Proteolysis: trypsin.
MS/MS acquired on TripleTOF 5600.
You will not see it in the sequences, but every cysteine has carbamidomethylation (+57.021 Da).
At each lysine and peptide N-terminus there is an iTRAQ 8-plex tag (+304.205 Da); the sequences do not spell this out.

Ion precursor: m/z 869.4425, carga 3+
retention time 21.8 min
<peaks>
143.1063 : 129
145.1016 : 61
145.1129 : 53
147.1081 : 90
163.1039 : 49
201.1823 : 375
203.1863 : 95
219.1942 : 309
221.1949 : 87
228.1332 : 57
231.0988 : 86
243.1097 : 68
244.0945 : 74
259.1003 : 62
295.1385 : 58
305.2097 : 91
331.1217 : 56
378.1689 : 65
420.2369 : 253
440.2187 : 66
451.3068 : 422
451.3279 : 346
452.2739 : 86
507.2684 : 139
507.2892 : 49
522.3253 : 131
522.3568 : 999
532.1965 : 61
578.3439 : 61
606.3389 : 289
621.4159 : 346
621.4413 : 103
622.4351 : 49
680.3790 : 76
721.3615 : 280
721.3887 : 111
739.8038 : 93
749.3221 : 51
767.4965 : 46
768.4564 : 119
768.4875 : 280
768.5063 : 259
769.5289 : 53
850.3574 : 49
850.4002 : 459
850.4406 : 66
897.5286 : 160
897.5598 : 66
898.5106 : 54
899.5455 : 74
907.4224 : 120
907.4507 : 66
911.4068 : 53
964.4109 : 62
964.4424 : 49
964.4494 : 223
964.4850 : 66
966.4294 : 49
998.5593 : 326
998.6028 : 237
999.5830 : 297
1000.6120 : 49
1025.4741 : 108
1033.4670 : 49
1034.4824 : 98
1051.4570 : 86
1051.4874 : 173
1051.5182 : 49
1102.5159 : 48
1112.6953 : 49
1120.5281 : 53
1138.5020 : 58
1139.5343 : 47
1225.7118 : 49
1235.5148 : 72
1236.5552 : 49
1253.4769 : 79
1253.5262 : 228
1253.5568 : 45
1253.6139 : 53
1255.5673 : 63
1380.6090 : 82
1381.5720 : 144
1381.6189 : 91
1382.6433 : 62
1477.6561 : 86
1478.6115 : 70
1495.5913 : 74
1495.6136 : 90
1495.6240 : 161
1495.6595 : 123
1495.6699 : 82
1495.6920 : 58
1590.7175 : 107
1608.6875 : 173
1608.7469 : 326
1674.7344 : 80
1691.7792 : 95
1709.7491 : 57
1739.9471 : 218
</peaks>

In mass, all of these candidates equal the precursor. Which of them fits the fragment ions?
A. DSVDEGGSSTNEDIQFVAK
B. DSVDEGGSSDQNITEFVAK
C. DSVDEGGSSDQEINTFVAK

Answer B: DSVDEGGSSDQNITEFVAK. b and y ions matched: 13 for A, 20 for B and 16 for C.

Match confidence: almost certain
Fragment ions:
int(NI) 228.1332
int(TE) 231.0988
int(QN) 243.1097
whole tag 305.2097
int(SDQ) 331.1217
b1+ 420.2369
b2+ 507.2684
y2+ 522.3568
a3+ 578.3439
b3+ 606.3389
y3+ 621.4159
b4+ 721.3615
y4+ 768.4875
b5+ 850.4002
y13++ 850.4406
y5+ 897.5286
b6+ 907.4224
b7+ 964.4494
b8-H2O+ 1033.4670
b8+ 1051.4874
b9-H2O+ 1120.5281
b9+ 1138.5020
y8+ 1225.7118
b10-H2O+ 1235.5148
b10+ 1253.5568
b11+ 1381.6189
b12-H2O+ 1477.6561
b12-NH3+ 1478.6115
b12+ 1495.6595
b13-H2O+ 1590.7175
b13+ 1608.7469
b14-H2O+ 1691.7792
b14+ 1709.7491